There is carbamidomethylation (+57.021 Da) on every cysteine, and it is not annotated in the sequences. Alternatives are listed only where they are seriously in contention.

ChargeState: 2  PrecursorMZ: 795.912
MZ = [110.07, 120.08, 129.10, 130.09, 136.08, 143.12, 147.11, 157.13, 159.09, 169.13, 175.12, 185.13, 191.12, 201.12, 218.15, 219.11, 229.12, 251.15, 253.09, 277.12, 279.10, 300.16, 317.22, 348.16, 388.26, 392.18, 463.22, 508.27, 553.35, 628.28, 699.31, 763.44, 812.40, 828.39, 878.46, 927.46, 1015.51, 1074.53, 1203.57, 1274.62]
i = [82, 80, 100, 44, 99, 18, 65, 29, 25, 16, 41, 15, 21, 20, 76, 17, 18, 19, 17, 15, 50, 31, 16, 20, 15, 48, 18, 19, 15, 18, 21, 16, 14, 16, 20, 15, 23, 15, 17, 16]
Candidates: {"YDLALHDVFEAVAK": 0.99}
Modified residues: none
Calculated mass: 1589.8090 Da
Intensity explained: 83%
Bond coverage: 12 of 13
Measured neutral mass: 1589.809 Da
Order taken from the database: Y1-D2
Annotated peaks:
- 147.11: y1
- 218.15: y2
- 317.22: y3
- 388.26: y4
- 763.44: y7
- 878.46: y8
- 1015.51: y9
- 508.27: y9^2
- 279.10: b2
- 392.18: b3
- 463.22: b4
- 828.39: b7
- 927.46: b8
- 1074.53: b9
- 1203.57: b10
- 1274.62: b11
- 129.10: y1-H2O
- 130.09: y1-NH3
- 201.12: y2-NH3
- 157.13: int(LA-CO)
- 185.13: int(LA)
- 229.12: int(DL)
- 251.15: int(LH)
- 253.09: int(HD)
- 277.12: int(FE)
- 300.16: int(DLA)
- 348.16: int(FEA)
- 110.07: Imm-H
- 120.08: Imm-F
- 136.08: Imm-Y

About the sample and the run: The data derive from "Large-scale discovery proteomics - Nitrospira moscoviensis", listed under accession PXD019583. Species: Nitrospira moscoviensis. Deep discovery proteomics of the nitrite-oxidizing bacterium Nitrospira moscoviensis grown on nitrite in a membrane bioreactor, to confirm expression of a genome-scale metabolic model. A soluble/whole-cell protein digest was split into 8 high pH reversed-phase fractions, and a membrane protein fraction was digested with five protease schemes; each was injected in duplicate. Recorded for this sample: strain: M-1; genome: NZ_CP011801.1; material: cells; medium: NOB mineral salts medium with nitrite; setting: membrane bioreactor, steady state; extract: membrane protein fraction (DDM solubilised). Proteolytic enzyme: trypsin. Run on Q Exactive.